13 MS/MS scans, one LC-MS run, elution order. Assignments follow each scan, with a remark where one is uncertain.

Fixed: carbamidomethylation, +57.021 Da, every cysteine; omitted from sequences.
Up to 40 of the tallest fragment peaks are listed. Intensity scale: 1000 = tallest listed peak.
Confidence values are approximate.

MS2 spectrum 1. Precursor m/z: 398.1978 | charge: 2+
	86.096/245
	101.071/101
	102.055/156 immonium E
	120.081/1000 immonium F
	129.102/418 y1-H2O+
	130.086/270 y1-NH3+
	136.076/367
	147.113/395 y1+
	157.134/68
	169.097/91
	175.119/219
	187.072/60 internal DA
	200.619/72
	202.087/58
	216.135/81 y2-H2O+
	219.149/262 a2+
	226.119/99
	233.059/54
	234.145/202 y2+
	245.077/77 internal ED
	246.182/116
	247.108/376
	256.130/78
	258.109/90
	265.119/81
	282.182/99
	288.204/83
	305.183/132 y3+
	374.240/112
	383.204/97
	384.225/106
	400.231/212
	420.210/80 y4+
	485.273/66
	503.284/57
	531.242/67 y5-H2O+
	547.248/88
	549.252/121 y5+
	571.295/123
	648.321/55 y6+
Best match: FVEDASK
ID confidence: very strong, 98%
Taxon: Fusobacterium nucleatum

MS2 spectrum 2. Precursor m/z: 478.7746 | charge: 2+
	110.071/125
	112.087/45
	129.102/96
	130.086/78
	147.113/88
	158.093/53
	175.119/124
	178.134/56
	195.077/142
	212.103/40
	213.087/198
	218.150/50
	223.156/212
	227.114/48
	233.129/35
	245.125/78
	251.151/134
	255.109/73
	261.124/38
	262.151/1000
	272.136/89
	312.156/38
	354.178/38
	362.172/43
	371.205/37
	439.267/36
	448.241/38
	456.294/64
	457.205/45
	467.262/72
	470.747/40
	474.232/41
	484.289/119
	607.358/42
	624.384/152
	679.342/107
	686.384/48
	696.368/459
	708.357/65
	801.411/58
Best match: no peptide assigned
Seems to contain ions of: RDVLPDSR, charge 2, m/z 479.26; its peaks: y1+ 175.119, y2+ 262.151, b2+ 272.136, b3+ 371.205, y4+ 474.232, b4+ 484.289, y6+ 686.384, b6+ 696.368, y7+ 801.411

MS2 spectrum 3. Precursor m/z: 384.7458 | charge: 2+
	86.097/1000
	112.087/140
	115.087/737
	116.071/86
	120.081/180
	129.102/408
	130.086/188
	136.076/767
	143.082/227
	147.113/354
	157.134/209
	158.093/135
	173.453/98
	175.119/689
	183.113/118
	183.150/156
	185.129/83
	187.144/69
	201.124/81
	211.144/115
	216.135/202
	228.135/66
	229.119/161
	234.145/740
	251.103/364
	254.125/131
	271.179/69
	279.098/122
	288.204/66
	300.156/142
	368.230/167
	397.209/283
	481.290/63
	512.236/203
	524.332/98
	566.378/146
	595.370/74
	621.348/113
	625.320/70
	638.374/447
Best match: unidentified

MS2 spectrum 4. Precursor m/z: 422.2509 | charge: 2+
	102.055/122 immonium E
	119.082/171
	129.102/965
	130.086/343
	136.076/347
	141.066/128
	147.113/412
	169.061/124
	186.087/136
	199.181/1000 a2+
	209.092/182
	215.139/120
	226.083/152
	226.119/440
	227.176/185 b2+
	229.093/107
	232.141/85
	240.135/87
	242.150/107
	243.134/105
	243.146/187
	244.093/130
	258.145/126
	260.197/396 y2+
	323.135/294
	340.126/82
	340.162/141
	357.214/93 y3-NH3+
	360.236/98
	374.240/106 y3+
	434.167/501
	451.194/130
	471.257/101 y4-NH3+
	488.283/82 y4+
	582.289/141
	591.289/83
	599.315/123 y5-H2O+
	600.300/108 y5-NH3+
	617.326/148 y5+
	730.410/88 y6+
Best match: LLENNKI
ID confidence: strong, 90%
Taxon: Fusobacterium nucleatum

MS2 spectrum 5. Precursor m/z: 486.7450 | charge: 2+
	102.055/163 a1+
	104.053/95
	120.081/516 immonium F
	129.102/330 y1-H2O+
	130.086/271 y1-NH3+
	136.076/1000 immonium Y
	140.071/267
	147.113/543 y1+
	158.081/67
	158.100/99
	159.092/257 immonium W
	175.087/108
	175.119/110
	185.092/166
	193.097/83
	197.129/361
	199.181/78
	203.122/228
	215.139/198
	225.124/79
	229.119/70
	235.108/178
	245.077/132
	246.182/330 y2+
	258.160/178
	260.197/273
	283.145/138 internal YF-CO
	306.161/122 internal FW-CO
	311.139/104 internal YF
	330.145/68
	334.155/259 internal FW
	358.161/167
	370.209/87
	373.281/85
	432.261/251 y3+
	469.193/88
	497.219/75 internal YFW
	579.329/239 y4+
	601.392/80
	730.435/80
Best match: ETYFWVK
ID confidence: moderate, 80%

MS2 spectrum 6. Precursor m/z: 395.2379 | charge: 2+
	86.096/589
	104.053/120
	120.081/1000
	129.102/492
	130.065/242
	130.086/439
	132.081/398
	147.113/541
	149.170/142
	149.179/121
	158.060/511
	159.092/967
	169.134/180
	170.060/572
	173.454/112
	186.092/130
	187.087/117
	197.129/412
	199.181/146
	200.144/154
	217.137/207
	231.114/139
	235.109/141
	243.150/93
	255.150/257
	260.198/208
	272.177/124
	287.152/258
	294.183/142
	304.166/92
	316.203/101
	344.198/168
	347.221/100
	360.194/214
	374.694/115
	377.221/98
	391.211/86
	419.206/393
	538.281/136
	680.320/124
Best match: no reliable match

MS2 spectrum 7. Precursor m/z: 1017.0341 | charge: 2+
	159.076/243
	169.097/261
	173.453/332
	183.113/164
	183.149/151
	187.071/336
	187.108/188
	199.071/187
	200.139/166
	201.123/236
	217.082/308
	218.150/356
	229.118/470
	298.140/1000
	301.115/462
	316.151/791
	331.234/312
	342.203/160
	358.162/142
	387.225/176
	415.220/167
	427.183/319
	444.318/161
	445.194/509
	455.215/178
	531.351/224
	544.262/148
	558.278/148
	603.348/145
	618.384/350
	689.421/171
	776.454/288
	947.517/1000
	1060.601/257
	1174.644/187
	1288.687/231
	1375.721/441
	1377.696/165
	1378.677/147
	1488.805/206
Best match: not identified
Seems to contain ions of: VSEVELSNNIGNSASSLLAK, charge 2, m/z 1016.53; its peaks: b2+ 187.108, y2+ 218.150, b3+ 316.151, y3+ 331.234, b4+ 415.220, y4+ 444.318, y5+ 531.351, b5+ 544.262, y6+ 618.384, y7+ 689.421, y8+ 776.454, y10+ 947.517, y11+ 1060.601, y12+ 1174.644, y13+ 1288.687, y14+ 1375.721, y15+ 1488.805

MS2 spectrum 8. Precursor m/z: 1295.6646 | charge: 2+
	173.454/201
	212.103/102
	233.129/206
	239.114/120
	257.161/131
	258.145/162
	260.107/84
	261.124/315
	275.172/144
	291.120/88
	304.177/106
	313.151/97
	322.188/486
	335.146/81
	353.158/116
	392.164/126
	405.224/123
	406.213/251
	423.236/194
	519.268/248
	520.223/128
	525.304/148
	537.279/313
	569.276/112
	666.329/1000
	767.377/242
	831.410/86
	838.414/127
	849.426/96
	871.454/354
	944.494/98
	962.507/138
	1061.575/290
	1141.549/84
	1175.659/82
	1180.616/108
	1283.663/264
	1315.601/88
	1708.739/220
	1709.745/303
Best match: not identified

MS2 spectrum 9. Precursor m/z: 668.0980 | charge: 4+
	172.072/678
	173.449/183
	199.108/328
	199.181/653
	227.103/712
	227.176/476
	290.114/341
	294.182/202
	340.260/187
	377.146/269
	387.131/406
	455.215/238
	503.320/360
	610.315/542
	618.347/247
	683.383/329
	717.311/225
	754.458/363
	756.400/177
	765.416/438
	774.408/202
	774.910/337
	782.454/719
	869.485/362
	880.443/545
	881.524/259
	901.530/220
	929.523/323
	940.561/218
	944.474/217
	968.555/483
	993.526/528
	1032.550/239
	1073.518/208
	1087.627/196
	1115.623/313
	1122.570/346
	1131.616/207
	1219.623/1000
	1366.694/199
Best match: no peptide assigned
Seems to contain ions of: GNYSVGLRDQLVFPEIDFDKVEK, charge 4, m/z 667.85; its peaks: b2+ 172.072, y4+ 503.320, y5+ 618.347, y6+ 765.416, y7+ 880.443, y8+ 993.526, y9+ 1122.570, y10+ 1219.623, y11+ 1366.694

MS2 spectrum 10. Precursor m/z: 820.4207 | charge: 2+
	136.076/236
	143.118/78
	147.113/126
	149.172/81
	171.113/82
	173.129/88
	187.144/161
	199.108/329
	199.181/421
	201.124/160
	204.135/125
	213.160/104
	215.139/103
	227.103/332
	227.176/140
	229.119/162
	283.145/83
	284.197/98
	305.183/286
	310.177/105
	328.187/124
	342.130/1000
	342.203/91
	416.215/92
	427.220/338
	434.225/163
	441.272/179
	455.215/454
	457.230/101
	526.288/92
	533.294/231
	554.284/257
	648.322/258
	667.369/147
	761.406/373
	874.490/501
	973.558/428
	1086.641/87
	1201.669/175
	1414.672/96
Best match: unknown

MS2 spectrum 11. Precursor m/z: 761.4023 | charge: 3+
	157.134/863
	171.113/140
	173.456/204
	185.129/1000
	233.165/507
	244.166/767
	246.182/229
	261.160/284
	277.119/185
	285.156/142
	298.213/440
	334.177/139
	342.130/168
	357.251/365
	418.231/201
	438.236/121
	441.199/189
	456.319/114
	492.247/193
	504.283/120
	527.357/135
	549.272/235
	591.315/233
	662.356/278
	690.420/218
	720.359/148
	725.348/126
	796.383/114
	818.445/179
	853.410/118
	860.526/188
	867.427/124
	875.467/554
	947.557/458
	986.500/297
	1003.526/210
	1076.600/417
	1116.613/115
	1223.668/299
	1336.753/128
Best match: unknown

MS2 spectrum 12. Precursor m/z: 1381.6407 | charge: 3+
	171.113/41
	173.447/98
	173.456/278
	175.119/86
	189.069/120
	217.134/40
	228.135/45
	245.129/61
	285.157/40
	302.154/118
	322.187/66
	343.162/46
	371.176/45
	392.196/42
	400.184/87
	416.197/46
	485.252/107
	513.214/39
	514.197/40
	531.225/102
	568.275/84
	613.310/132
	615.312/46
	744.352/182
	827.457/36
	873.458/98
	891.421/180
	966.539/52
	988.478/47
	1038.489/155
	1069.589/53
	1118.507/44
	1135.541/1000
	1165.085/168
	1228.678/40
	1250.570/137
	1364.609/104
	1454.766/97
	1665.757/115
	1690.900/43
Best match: not identified

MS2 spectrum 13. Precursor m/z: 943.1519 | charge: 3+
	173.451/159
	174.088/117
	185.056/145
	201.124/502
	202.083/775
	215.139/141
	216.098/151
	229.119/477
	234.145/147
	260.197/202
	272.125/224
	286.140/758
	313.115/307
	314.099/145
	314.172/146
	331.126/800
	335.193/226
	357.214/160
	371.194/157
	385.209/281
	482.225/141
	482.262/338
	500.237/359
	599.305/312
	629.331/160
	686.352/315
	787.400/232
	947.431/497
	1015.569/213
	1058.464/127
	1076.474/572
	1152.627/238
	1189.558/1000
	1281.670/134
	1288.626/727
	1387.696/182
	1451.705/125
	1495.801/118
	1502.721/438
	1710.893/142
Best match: none found
Seems to contain ions of: DLGVDVVLECTGFFTSK, charge 2, m/z 943.97; its peaks: b2+ 229.119, y2+ 234.145, b3+ 286.140, y3+ 335.193, b4+ 385.209, y4+ 482.262, b5+ 500.237, b6+ 599.305, y5+ 629.331, y6+ 686.352, y7+ 787.400, y8+ 947.431, y9+ 1076.474, y10+ 1189.558, y11+ 1288.626, y12+ 1387.696, y13+ 1502.721

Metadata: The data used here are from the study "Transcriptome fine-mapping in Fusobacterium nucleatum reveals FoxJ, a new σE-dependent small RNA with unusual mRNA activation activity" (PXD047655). The analysed material came from Fusobacterium nucleatum subsp. nucleatum ATCC 23726. Sample details: strain: ATCC 23726; material: cells; genome: NZ_CP028109.1. Proteins were proteolysed with trypsin. Mass spectrometer Orbitrap Fusion, fragmentation HCD.